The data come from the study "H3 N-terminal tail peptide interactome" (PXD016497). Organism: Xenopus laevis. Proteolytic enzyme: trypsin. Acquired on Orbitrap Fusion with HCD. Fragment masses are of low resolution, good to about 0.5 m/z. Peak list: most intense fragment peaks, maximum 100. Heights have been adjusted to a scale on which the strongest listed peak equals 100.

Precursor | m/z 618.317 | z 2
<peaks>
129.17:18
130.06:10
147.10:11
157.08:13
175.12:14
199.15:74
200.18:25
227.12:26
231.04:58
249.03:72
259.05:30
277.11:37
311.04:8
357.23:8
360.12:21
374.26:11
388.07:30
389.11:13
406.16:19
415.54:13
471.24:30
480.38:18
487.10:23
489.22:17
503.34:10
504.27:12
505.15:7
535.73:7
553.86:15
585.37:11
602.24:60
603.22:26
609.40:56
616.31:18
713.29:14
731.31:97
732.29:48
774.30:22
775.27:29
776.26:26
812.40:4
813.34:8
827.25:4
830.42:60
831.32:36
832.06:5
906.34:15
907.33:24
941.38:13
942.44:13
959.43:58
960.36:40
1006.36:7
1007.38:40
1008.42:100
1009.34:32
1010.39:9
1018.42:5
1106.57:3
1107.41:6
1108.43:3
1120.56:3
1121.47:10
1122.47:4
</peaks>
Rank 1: EFEVELERGK
Confidence: 99%
Other possibilities: -
Elemental formula: C54H86N14O19
Monoisotopic mass: 1234.6194 Da
Bonds covered: 8 of 9
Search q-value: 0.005
Order taken from the database: R8-G9
Fragment matches:
- 147.10: y1
- 249.03: a2
- 259.05: b2-H2O
- 277.11: b2
- 357.23: y6-H2O++
- 360.12: y3
- 388.07: b3-H2O
- 406.16: b3
- 471.24: y4-H2O or y8-H2O++
- 480.38: y8++
- 487.10: b4-H2O
- 489.22: y4
- 505.15: b4
- 553.86: y9++
- 602.24: y5
- 603.22: y5 iso1
- 609.40: precursor-H2O++
- 713.29: y6-H2O
- 731.31: y6
- 732.29: y6 iso1
- 812.40: y7-H2O
- 813.34: y7-NH3
- 830.42: y7
- 831.32: y7 iso1
- 942.44: y8-NH3
- 959.43: y8
- 960.36: y8 iso1
- 1106.57: y9